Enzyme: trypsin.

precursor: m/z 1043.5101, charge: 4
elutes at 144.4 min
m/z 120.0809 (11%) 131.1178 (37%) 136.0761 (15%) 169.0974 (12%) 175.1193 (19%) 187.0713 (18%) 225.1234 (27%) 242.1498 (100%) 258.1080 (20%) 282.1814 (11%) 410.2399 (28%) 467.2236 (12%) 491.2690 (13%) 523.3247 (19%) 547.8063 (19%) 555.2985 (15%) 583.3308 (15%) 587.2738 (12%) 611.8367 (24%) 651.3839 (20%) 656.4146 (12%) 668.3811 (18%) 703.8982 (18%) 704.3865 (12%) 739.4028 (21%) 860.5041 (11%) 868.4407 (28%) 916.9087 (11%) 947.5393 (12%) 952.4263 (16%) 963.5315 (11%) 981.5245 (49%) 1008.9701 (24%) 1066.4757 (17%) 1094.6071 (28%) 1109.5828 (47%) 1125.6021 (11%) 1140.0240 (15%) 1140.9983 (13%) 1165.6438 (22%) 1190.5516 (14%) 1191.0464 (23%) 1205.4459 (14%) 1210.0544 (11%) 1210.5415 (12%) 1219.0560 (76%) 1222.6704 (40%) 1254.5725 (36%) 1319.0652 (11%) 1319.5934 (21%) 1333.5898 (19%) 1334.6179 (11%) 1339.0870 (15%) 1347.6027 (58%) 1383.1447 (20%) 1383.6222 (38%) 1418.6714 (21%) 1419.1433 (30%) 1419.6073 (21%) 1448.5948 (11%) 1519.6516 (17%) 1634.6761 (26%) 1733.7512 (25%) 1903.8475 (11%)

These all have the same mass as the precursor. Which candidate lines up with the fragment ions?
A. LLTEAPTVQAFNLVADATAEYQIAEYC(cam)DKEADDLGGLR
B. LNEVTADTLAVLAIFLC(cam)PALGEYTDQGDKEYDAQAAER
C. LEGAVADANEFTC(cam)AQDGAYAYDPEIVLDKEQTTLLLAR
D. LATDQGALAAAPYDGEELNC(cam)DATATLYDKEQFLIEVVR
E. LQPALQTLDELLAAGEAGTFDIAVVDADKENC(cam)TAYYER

Select E (LQPALQTLDELLAAGEAGTFDIAVVDADKENC(cam)TAYYER). Series b and y, matched ions: 1 for A, 1 for B, 2 for C, 1 for D and 22 for E.

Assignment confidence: 0.99
What each peak is: y1 = 175.1193 | y3 = 467.2236 | y10 = 1333.5898 | y12 = 1519.6516 | y13 = 1634.6761 | y14 = 1733.7512 | y15(2+) = 916.9087 | y16 = 1903.8475 | y16(2+) = 952.4263 | y17(2+) = 1008.9701 | y18(2+) = 1066.4757 | y19(2+) = 1140.0240 | y20(2+) = 1190.5516 | y21(2+) = 1219.0560 | y22(2+) = 1254.5725 | y24(2+) = 1347.6027 | b2 = 242.1498 | b4 = 410.2399 | b5 = 523.3247 | b6 = 651.3839 | b10 = 1109.5828 | b11 = 1222.6704 | y21-18(2+) = 1210.0544 | y21-17(2+) = 1210.5415 | y24-17(2+) = 1339.0870 | b2-17 = 225.1234 | int(PA) = 169.0974 | int(GE) = 187.0713 | int(AGE) = 258.1080 | int(PAL) = 282.1814 | imm. F = 120.0809 | imm. Y = 136.0761 | y20(2+) M+1 = 1191.0464